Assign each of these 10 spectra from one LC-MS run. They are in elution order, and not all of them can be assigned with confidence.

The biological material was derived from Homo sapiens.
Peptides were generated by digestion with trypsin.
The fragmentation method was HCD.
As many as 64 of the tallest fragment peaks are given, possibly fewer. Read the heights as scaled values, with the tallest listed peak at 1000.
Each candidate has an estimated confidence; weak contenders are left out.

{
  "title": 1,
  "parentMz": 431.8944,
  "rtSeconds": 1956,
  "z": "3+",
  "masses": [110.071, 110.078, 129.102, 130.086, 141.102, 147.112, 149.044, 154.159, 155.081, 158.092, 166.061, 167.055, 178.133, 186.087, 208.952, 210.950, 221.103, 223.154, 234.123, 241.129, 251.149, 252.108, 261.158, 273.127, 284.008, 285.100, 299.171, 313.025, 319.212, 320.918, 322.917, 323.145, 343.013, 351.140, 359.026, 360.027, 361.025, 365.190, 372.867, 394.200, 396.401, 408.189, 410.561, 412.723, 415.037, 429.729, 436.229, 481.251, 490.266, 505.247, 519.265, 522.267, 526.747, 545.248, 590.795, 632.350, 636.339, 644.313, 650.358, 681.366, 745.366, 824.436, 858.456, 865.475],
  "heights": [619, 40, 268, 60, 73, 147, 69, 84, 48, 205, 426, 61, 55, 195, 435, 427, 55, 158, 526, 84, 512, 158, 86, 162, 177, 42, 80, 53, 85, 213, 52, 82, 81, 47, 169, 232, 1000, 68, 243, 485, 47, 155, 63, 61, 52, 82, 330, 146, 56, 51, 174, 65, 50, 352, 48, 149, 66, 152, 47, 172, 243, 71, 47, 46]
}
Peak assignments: 110.071 -> imm. H, 129.102 -> y1-18, 130.086 -> y1-17, 147.112 -> y1, 223.154 -> a2, 241.129 -> y4-64^2, 251.149 -> b2, 261.158 -> y2, 273.127 -> y4^2, 299.171 -> int. NAI, 323.145 -> int. HNA, 365.190 -> b3, 394.200 -> y10^3, 408.189 -> y3, 410.561 -> parent-64^3, 429.729 -> y7^2, 436.229 -> b4, 481.251 -> y4-64, 490.266 -> y9-64^2, 522.267 -> y9^2, 545.248 -> y4, 590.795 -> y10^2, 632.350 -> b6-18, 644.313 -> y5, 650.358 -> b6, 681.366 -> y6-64, 745.366 -> y6, 858.456 -> y7
Proposed peptide: IHNAITVHM(+15.99)NK (99%)
Elemental formula: C55H92N18O16S
Matched intensity: 46%
Backbone bonds with an ion: 10 of 10
Source protein: Protein PALS1 (PALS1, Q8N3R9)
Taxon: Homo sapiens
Order not shown by the fragments: none

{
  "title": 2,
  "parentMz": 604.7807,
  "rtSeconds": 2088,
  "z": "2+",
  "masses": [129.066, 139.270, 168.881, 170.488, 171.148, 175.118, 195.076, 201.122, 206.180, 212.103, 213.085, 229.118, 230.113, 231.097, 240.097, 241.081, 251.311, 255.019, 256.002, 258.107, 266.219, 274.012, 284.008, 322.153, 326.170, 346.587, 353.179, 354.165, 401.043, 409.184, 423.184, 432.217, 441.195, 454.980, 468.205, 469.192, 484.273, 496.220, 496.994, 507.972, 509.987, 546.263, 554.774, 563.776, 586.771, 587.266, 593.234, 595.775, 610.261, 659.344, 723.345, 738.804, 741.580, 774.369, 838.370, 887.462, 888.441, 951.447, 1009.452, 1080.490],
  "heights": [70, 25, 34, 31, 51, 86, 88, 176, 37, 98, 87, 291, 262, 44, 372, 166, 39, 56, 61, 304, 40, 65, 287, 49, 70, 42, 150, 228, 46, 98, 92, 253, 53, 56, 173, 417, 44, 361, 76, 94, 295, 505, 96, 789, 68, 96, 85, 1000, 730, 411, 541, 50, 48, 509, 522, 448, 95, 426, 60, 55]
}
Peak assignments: 175.118 -> y1, 201.122 -> int. LD-28, 229.118 -> int. LD, 230.113 -> a2, 240.097 -> b2-18, 241.081 -> b2-17, 258.107 -> b2, 322.153 -> y2, 353.179 -> b3-18, 354.165 -> b3-17, 409.184 -> y3, 432.217 -> y4-64, 468.205 -> b4-18, 469.192 -> b4-17, 496.220 -> y4, 546.263 -> y5-64, 593.234 -> y5-17, 595.775 -> parent-18^2, 610.261 -> y5, 659.344 -> y6-64, 723.345 -> y6, 774.369 -> y7-64, 838.370 -> y7, 951.447 -> y8, 1080.490 -> y9
Proposed peptide: QELDLNSSM(+15.99)R (99%)
Elemental formula: C47H81N15O20S
Matched intensity: 69%
Backbone bonds with an ion: 9 of 9
Source protein: Protein PALS1 (PALS1, Q8N3R9)
Taxon: Homo sapiens
Order not shown by the fragments: none

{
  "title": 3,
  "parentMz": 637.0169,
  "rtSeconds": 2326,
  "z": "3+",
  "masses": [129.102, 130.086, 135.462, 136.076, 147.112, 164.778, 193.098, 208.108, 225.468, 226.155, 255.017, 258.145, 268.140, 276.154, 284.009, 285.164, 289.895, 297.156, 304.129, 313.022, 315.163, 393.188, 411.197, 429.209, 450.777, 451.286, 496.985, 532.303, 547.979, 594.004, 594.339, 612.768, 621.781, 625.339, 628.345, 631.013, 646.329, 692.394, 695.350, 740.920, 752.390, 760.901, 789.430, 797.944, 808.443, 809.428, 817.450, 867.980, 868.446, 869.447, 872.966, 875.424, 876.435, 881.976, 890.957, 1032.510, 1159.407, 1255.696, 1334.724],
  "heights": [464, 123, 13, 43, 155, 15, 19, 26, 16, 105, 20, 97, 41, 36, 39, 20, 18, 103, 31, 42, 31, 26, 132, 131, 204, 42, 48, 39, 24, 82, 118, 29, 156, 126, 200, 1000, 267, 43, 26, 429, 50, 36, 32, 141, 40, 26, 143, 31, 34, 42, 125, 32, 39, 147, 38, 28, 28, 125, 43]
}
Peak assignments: 129.102 -> y1-18, 130.086 -> y1-17, 147.112 -> y1, 226.155 -> int. PK, 258.145 -> y2-18, 276.154 -> y2, 297.156 -> b3-18, 315.163 -> b3, 411.197 -> b4-18, 429.209 -> b4, 450.777 -> y7^2, 594.004 -> y15^3, 594.339 -> y15^3+i, 628.345 -> y10^2, 631.013 -> parent-18^3, 692.394 -> y11^2, 695.350 -> b12-18^2, 740.920 -> y12^2, 752.390 -> b13-17^2, 760.901 -> b13^2, 789.430 -> y13-17^2, 797.944 -> y13^2, 808.443 -> b14-18^2, 817.450 -> b14^2, 872.966 -> b15-18^2, 881.976 -> b15^2, 1255.696 -> y10
Proposed peptide: EGKNPKPEELREIIEK (99%)
Elemental formula: C83H141N23O28
Matched intensity: 75%
Backbone bonds with an ion: 9 of 15
Source protein: Protein PALS1 (PALS1, Q8N3R9)
Taxon: Homo sapiens
Order not shown by the fragments: G2-K3, P7-E9, L10-I13

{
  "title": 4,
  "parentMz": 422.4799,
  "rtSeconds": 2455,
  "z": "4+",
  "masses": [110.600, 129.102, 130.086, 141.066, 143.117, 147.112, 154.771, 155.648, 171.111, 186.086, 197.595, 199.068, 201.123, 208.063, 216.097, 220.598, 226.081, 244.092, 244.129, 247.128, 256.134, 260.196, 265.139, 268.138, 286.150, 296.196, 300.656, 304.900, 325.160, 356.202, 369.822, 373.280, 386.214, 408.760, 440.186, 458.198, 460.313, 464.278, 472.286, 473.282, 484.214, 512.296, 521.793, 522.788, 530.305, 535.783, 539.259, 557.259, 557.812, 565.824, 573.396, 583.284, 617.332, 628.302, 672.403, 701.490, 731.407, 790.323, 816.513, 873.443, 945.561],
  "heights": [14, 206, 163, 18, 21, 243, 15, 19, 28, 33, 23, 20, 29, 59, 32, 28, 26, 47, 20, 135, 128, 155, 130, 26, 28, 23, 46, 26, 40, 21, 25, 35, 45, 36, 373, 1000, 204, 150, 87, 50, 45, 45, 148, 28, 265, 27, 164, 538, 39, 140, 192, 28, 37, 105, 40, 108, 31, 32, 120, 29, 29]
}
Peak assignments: 129.102 -> y1-18, 130.086 -> y1-17, 143.117 -> int. VA-28, 147.112 -> y1, 171.111 -> int. VA, 186.086 -> int. AN, 201.123 -> int. LS, 216.097 -> int. NE-28, 220.598 -> b4-18^2, 226.081 -> int. NE-18, 244.092 -> int. NE, 244.129 -> int. DK, 260.196 -> y2, 268.138 -> b2-18, 286.150 -> b2, 325.160 -> b3-18, 373.280 -> y3, 408.760 -> y7^2, 440.186 -> b4-18, 458.198 -> b4, 460.313 -> y4, 464.278 -> y8-18^2, 473.282 -> y8^2, 521.793 -> y9-17^2, 530.305 -> y9^2, 539.259 -> b5-18, 565.824 -> y10^2, 573.396 -> y5, 628.302 -> b6, 701.490 -> y6, 816.513 -> y7, 945.561 -> y8
Proposed peptide: ERGDVANEDKLSLLK (99%)
Elemental formula: C71H123N21O26
Matched intensity: 71%
Backbone bonds with an ion: 12 of 14
Source protein: Multiple PDZ domain protein (MPDZ, O75970)
Taxon: Homo sapiens
Order not shown by the fragments: E1-R2, G3-D4

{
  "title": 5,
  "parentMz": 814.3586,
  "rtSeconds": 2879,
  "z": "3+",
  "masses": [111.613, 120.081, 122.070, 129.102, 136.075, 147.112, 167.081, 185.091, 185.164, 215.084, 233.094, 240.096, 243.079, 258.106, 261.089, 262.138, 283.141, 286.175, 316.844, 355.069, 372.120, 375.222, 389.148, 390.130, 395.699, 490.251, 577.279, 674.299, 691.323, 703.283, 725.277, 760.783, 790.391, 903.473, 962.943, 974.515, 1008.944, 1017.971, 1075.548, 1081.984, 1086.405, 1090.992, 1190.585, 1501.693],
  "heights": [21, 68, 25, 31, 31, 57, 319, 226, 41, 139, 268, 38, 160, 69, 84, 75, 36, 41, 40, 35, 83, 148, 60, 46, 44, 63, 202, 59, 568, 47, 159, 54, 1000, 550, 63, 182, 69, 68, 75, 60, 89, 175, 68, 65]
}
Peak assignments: 120.081 -> imm. F, 129.102 -> y1-18, 136.075 -> imm. Y, 147.112 -> y1, 233.094 -> a2, 240.096 -> int. EQ-18, 243.079 -> b2-18, 258.106 -> int. EQ, 261.089 -> b2, 262.138 -> y2, 286.175 -> int. TAI, 372.120 -> b3-18, 375.222 -> y3, 389.148 -> int. MEQ, 390.130 -> b3, 395.699 -> y7^2, 490.251 -> y4, 577.279 -> y5, 674.299 -> y6-17, 691.323 -> y6, 760.783 -> b13-18^2, 790.391 -> y7, 903.473 -> y8, 974.515 -> y9, 1075.548 -> y10, 1081.984 -> y19-18^2, 1090.992 -> y19^2, 1190.585 -> y11
Proposed peptide: EMEQNN(+0.98)GHYFDTAIVNSDLDK (75%) / EMEQN(+0.98)NGHYFDTAIVNSDLDK (10%) / EMEQ(+0.98)NNGHYFDTAIVNSDLDK (5%) / EMEQNNGHYFDTAIVNSDLDK via the M+1 peak (5%)
Source protein: Protein PALS1 (PALS1, Q8N3R9)
Taxon: Homo sapiens

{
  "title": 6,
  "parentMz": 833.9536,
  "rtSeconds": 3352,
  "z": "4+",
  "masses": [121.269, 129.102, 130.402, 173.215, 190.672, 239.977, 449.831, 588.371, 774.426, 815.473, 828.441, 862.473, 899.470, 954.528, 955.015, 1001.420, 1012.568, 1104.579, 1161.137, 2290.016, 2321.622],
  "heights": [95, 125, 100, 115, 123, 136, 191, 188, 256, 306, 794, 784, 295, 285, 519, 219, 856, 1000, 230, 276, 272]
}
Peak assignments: 129.102 -> y1-18, 588.371 -> y5, 774.426 -> y21^3, 828.441 -> b7, 862.473 -> y15^2, 954.528 -> y17^2, 1012.568 -> b9, 1104.579 -> y20^2, 1161.137 -> y21^2
Proposed peptide: LKETDQILAIN(+0.98)GQALDQTITHQQAISILQK (55%)

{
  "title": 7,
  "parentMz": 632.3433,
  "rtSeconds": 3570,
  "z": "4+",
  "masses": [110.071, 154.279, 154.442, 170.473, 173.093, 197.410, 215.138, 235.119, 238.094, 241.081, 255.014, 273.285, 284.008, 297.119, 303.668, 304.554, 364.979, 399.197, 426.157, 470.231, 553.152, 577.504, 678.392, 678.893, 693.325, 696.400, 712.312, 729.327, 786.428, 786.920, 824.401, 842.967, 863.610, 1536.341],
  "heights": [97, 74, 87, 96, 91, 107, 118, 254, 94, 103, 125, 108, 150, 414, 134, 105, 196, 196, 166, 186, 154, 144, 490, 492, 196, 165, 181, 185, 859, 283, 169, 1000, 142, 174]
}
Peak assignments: 110.071 -> imm. H, 215.138 -> int. LT, 235.119 -> int. PH, 297.119 -> b3-18, 399.197 -> y3, 426.157 -> b4-18, 470.231 -> y4, 678.392 -> y12^2, 678.893 -> y12^2+i, 696.400 -> y6, 712.312 -> b7-17, 729.327 -> b7, 786.428 -> y14^2, 824.401 -> b8-18, 842.967 -> y15^2
Proposed peptide: EGQELTALLN(+0.98)TPHIQALLLAHDK (80%) / EGQELTALLNTPHIQ(+0.98)ALLLAHDK (10%)
Source protein: Protein PALS1 (PALS1, Q8N3R9)
Taxon: Homo sapiens

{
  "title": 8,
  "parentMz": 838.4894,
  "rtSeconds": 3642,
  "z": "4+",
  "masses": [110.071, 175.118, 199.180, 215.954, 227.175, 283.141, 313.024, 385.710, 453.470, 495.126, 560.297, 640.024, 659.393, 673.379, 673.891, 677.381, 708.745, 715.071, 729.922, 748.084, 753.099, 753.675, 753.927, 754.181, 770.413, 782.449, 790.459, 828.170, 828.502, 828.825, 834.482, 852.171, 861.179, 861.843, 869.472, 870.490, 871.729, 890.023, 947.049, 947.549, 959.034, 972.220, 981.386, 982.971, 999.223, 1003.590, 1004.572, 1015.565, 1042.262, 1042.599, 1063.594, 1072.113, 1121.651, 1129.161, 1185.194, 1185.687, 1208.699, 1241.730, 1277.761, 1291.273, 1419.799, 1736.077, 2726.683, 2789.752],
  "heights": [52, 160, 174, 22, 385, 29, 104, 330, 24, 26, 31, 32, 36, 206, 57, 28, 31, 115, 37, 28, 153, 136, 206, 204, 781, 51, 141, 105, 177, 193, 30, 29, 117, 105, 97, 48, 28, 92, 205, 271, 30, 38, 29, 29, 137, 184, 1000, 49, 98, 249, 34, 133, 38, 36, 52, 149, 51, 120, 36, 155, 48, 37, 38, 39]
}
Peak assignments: 110.071 -> imm. H, 175.118 -> y1, 199.180 -> a2, 227.175 -> b2, 283.141 -> int. PGQ, 385.710 -> y7^2, 673.379 -> b11^2, 715.071 -> b18^3, 729.922 -> b12^2, 753.675 -> y26^4, 753.927 -> y26^4+i, 754.181 -> y26^4+2i, 770.413 -> y7, 790.459 -> b20^3, 828.170 -> b21^3, 828.502 -> b21^3+i, 861.179 -> b22^3, 869.472 -> y8, 890.023 -> y16^2, 947.049 -> y17^2, 947.549 -> y17^2+i, 972.220 -> y25^3, 1003.590 -> y18^2, 1004.572 -> y26^3, 1042.262 -> y27^3, 1042.599 -> y27^3+i, 1063.594 -> b18-17^2, 1072.113 -> b18^2, 1185.194 -> b20^2, 1208.699 -> b10, 1241.730 -> b21^2, 1291.273 -> b22^2
Proposed peptide: LLIPHTRYTLHINTLARELLIVPGQVVDR (90%)
Elemental formula: C153H256N44O40
Matched intensity: 78%
Backbone bonds with an ion: 12 of 28
Source protein: Polyunsaturated fatty acid lipoxygenase ALOX15B (ALOX15B, O15296)
Taxon: Homo sapiens
Order not shown by the fragments: H5-L10, T14-E18, P23-D28

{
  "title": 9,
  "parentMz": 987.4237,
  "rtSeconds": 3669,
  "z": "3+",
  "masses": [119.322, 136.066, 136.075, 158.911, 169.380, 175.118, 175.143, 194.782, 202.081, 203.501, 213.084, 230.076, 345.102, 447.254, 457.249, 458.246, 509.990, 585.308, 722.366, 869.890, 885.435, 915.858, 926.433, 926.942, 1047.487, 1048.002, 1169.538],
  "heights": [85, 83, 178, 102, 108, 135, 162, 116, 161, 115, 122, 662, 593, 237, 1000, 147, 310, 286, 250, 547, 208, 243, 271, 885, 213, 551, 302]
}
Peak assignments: 136.075 -> imm. Y, 175.118 -> y1, 202.081 -> a2, 230.076 -> b2, 345.102 -> b3, 457.249 -> y4, 585.308 -> y5, 722.366 -> y6, 869.890 -> y14^2, 885.435 -> y7, 926.433 -> y15^2, 1047.487 -> y17^2, 1169.538 -> y19^2
Proposed peptide: NDDYDN(+0.98)EEILTYEEMSLYHQPANR (60%) / NDDYDNEEILTYEEMSLYHQPANR via the M+1 peak (30%)
Source protein: Protein PALS1 (PALS1, Q8N3R9)
Taxon: Homo sapiens

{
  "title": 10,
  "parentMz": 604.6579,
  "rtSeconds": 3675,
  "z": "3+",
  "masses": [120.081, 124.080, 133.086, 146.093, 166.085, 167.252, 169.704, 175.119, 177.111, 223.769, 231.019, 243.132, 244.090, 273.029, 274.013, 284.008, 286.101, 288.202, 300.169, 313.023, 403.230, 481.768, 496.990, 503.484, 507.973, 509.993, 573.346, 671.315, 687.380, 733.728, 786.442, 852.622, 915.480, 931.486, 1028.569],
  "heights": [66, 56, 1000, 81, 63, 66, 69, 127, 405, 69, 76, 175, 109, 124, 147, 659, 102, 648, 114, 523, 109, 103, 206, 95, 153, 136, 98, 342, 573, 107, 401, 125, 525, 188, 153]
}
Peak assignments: 175.119 -> y1, 244.090 -> int. AGD, 288.202 -> y2, 300.169 -> b2, 403.230 -> y3, 573.346 -> y5, 671.315 -> b6, 687.380 -> y6, 786.442 -> y7, 915.480 -> y8, 1028.569 -> y9
Proposed peptide: LWAGDQILEVNGIDLR (99%)
Elemental formula: C81H130N22O25
Matched intensity: 40%
Backbone bonds with an ion: 10 of 15
Source protein: Multiple PDZ domain protein (MPDZ, O75970)
Taxon: Homo sapiens
Order not shown by the fragments: L1-W2, A3-Q6, G12-I13